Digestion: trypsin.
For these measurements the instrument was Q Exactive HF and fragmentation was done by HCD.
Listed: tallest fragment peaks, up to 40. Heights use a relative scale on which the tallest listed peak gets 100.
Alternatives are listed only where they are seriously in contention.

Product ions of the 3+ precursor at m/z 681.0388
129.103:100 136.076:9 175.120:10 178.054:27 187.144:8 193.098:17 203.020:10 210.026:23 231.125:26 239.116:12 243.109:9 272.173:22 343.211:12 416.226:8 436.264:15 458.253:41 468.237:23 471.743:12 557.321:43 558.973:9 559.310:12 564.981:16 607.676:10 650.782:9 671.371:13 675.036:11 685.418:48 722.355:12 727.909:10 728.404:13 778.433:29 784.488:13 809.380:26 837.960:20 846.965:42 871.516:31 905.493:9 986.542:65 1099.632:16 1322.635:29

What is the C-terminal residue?
Arginine [R].

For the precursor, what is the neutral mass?
Result 2040.095 Da; calc: (m/z − 1.00728) × 3.

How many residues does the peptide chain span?
The peptide has 17 residues.

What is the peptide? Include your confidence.
GYKHTLNQIDSVKVWPR (99%)

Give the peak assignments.
m/z 175.12: y1 +R
m/z 272.17: y2 +P
m/z 458.25: y3 +W
m/z 557.32: y4 +V
m/z 685.42: y5 +K
m/z 343.21: y5^2+
m/z 784.49: y6 +V
m/z 871.52: y7 +S
m/z 436.26: y7^2+
m/z 986.54: y8 +D
m/z 1099.63: y9 +I
m/z 671.37: y11^2+ +NQ
m/z 727.91: y12^2+ +L
m/z 778.43: y13^2+ +T
m/z 846.97: y14^2+ +H
m/z 564.98: y14^3+
m/z 607.68: y15^3+ +K
m/z 471.74: b8^2+
m/z 837.96: y14-H2O^2+
m/z 468.24: b4-H2O
m/z 193.10: a2
m/z 675.04: precursor-H2O^3+
m/z 239.12: internal-HT
m/z 243.11: internal-NQ
m/z 136.08: imm Y
m/z 728.40: y12^2+ 13C